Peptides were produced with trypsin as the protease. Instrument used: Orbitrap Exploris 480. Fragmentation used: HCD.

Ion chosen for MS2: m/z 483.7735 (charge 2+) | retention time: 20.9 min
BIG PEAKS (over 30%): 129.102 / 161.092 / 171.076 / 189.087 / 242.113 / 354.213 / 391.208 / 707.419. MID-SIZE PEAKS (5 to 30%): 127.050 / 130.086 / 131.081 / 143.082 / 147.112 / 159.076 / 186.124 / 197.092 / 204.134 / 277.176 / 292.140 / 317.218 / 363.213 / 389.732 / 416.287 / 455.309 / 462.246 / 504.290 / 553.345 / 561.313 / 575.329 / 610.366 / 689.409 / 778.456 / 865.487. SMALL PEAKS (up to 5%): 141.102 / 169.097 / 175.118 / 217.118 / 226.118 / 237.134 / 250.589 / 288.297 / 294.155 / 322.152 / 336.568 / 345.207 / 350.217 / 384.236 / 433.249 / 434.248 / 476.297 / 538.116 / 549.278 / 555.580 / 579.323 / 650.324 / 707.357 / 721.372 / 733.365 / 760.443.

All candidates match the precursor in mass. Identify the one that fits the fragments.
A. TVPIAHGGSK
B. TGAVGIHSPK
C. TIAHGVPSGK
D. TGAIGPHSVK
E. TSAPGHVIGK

E

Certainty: highly likely, 90%
Ion assignments: [(147.112, "y1"), (204.134, "y2"), (317.218, "y3"), (416.287, "y4"), (553.345, "y5"), (277.176, "y5++"), (610.366, "y6"), (707.419, "y7"), (354.213, "y7++"), (778.456, "y8"), (389.732, "y8++"), (865.487, "y9"), (433.249, "y9++"), (189.087, "b2"), (650.324, "b7"), (129.102, "y1-H2O"), (130.086, "y1-NH3"), (186.124, "y2-H2O"), (171.076, "b2-H2O"), (242.113, "b3-H2O"), (161.092, "a2"), (131.081, "internal SA-CO"), (141.102, "internal AP-CO"), (159.076, "internal SA"), (169.097, "internal AP"), (226.118, "internal APG"), (237.134, "internal HV"), (292.140, "internal PGH"), (294.155, "internal GHV"), (350.217, "internal HVI"), (391.208, "internal PGHV"), (504.290, "internal PGHVI"), (561.313, "internal PGHVIG")]